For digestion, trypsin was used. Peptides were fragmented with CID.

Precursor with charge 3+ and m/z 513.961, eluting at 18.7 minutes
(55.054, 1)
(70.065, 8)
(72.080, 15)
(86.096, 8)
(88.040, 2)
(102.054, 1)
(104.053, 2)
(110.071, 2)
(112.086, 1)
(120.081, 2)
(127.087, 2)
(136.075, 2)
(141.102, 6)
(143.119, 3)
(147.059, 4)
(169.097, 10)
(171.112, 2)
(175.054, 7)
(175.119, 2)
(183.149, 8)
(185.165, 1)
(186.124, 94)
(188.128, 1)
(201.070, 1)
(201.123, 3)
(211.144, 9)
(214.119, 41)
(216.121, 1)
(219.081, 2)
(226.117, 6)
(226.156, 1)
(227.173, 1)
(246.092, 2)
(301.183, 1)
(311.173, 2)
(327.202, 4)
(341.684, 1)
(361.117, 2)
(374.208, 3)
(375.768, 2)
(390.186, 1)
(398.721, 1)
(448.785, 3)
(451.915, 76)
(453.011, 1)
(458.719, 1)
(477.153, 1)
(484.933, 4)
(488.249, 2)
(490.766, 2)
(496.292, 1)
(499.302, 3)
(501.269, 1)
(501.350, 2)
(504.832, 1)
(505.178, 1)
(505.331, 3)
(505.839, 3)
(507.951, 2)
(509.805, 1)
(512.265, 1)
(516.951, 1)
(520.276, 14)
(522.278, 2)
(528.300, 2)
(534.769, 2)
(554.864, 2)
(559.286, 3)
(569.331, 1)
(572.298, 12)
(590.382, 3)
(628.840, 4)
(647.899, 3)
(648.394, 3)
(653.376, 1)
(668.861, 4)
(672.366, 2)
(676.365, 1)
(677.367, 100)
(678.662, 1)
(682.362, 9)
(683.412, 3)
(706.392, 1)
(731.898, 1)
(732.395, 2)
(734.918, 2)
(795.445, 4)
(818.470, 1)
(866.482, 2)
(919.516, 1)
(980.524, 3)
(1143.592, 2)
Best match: ACADAVILPLKAQAR (confidence 0.85); else another sequence or form (confidence 0.15)
Mods: none; Formula: C67H118N20O19S; Calculated mass: 1538.8603 Da; Backbone bonds with an ion: 9 of 14; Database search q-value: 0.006; Residues the ladder does not order: L8-A12, Q13-A14
Peak assignments: y1 (175.119), y3 (374.208), y8++ (448.785), y9++ (505.331), y10++ (554.864), y11++ (590.382), y12++ (647.899), y13++ (683.412), y14++ (734.918), b2 (175.054), b3 (246.092), b4 (361.117), a2 (147.059), p-H2O+++ (507.951), imm(P) (70.065), imm(V) (72.080), imm(L/I) (86.096), imm(D) (88.040), imm(R-NH3) (112.086)